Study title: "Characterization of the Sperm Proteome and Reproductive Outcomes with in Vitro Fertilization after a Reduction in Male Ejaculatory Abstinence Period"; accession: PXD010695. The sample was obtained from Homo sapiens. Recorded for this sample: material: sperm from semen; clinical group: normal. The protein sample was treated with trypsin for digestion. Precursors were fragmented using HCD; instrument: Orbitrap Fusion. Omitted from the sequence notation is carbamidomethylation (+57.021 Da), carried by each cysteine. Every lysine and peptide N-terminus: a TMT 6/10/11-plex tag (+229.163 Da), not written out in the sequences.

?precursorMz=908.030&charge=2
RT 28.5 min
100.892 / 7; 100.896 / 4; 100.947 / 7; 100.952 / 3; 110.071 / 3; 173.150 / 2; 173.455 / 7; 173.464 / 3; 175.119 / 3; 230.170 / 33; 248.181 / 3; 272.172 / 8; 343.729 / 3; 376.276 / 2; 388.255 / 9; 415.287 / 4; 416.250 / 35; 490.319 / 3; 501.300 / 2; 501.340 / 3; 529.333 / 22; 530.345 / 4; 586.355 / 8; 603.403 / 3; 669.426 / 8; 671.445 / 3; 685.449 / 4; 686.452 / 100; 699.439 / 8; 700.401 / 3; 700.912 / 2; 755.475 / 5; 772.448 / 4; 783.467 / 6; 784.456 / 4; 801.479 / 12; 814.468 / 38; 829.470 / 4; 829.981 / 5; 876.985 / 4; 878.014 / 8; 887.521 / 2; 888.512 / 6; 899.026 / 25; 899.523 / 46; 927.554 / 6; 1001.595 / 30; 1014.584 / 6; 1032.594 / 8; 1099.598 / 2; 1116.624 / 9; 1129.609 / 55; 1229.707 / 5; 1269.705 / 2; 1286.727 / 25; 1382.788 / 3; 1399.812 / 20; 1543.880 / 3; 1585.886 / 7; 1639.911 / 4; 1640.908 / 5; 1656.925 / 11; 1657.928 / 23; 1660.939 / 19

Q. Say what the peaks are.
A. 175.119: y1, 272.172: y2, 686.452: y4, 801.479: y5, 888.512: y6, 1001.595: y7, 501.300: y7²⁺, 1116.624: y8, 1229.707: y9, 1286.727: y10, 1399.812: y11, 416.250: b1, 529.333: b2, 586.355: b3, 699.439: b4, 814.468: b5, 927.554: b6, 1014.584: b7, 1129.609: b8, 1543.880: b10, 772.448: b10²⁺, 669.426: y4-NH3, 784.456: y5-NH3, 1099.598: y8-NH3, 1269.705: y10-NH3, 1382.788: y11-NH3, 388.255: a1, 501.340: a2, 671.445: a4, 899.026: precursor-H2O²⁺, 899.523: precursor-NH3²⁺, 415.287: int. GK, 230.170: intact tag

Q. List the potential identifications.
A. WIGLDLSN(deam)GKPR [secure, 99%]

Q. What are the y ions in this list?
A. y1, y2, y4, y5, y6, y7, y8, y9, y10 and y11.

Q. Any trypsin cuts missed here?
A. None present.